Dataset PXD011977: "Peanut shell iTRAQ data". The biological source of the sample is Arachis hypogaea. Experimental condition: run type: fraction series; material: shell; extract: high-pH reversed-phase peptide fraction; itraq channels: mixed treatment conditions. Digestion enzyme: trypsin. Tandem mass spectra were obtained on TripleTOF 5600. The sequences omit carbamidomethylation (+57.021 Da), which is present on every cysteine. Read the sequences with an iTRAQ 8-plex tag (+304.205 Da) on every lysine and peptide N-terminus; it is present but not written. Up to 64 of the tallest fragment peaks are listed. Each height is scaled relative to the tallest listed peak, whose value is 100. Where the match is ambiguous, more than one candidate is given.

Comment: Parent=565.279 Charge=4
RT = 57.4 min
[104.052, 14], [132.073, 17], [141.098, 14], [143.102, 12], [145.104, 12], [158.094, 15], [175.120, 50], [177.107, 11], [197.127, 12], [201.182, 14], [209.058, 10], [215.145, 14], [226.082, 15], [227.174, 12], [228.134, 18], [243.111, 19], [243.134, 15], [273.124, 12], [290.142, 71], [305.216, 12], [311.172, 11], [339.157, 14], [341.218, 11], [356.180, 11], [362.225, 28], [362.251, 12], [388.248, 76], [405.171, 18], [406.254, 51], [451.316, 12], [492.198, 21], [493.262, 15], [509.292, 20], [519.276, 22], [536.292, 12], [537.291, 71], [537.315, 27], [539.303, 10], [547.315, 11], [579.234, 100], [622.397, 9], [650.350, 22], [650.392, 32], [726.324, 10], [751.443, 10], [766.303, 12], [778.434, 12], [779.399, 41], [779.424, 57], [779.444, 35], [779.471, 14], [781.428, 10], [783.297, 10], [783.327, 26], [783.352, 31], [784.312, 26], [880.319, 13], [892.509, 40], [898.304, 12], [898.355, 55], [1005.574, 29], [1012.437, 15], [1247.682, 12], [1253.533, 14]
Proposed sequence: TMLELLNQLDGFSSDDR - very strong
Modifications: only the fixed ones
Molecular formula: C89[13C]7H156N25[15N]O34S
Monoisotopic mass: 2257.1203 Da
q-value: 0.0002
Order not shown by the fragments: N7-Q8
Explained peaks:
* 175.12 = y(1)
* 290.14 = y(2)
* 405.17 = y(3)
* 492.20 = y(4)
* 579.23 = y(5)
* 726.32 = y(6)
* 783.33 = y(7)
* 898.36 = y(8)
* 1253.53 = y(11)
* 406.25 = b(1)
* 537.29 = b(2)
* 650.39 = b(3)
* 779.42 = b(4)
* 892.51 = b(5)
* 1005.57 = b(6)
* 1247.68 = b(8)
* 158.09 = y(1)-NH3
* 273.12 = y(2)-NH3
* 766.30 = y(7)-NH3
* 880.32 = y(8)-H2O
* 519.28 = b(2)-H2O
* 509.29 = a(2)
* 622.40 = a(3)
* 227.17 = LL internal
* 228.13 = LN internal
* 243.11 = NQ internal
* 243.13 = LE internal
* 341.22 = LLN internal
* 104.05 = M immonium
* 305.22 = tag ion